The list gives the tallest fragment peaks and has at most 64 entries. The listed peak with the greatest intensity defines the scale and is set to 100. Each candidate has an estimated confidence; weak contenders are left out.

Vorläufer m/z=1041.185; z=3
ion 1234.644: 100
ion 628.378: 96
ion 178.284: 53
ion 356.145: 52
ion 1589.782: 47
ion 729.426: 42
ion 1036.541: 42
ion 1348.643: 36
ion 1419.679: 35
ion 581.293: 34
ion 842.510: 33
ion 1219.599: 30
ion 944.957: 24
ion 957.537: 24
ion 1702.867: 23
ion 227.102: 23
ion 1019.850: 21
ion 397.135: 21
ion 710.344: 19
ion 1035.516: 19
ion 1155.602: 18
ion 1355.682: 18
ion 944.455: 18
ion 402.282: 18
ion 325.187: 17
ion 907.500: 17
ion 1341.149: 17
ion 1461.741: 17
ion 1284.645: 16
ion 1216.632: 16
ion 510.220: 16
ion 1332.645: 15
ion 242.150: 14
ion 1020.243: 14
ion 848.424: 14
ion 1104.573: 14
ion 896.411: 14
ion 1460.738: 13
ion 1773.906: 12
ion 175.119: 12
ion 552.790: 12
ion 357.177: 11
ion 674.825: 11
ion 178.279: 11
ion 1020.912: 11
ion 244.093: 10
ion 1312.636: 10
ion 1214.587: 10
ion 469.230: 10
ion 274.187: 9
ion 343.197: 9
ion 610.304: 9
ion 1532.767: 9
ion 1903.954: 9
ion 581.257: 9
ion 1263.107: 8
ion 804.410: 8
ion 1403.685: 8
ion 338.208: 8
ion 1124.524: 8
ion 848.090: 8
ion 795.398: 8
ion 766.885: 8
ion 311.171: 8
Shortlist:
- [-17.0265]-QLLQDLGREPTPEEIAEDM[+15.9949]DLTPEKVR, 99%
Calculated monoisotopic mass: 3120.5285 Da
Cleavages seen: 19 of 26
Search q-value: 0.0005
What each peak is: 1234.64 [b11]; 628.38 [y5]; 356.15 [internal PEE]; 1589.78 [b14]; 729.43 [y6]; 1036.54 [b9]; 1348.64 [y11]; 1419.68 [y12]; 581.29 [b5]; 842.51 [y7]; 1219.60 [y10]; 944.96 [y16++ isotope]; 957.54 [y8]; 1702.87 [b15]; 227.10 [internal EP]; 1019.85 [prec-CH4SO+++]; 710.34 [y12++]; 1035.52 [prec-NH3+++]; 1155.60 [y10-CH4SO]; 1355.68 [y12-CH4SO]; 944.46 [y16++]; 402.28 [y3]; 907.50 [b8]; 1461.74 [b13 isotope]; 1284.65 [y11-CH4SO]; 1216.63 [b11-H2O]; 242.15 [internal LQ]; 1104.57 [y9]; 1460.74 [b13]; 1773.91 [b16]; 175.12 [y1]; 552.79 [y9++]; 357.18 [internal LQD]; 674.83 [y11++]; 244.09 [internal QD]; 1214.59 [y21++]; 469.23 [internal PEEI]; 274.19 [y2]; 610.30 [y10++]; 1532.77 [y13]; 338.21 [b3]; 795.40 [b14++]; 766.89 [y13++]

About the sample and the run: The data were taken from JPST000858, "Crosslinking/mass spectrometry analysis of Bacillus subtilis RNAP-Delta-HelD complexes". Recorded for this sample: organism: Bacillus subtilis; material: purified RNA polymerase complex; genotype: RNAP from helD and rpoE (delta) deletion strain; treatment: none (RNAP alone); extract: SEC-enriched crosslinked peptides; fraction: SEC fraction 5. The proteins underwent trypsin digestion. Spectra were acquired on Orbitrap Fusion Lumos.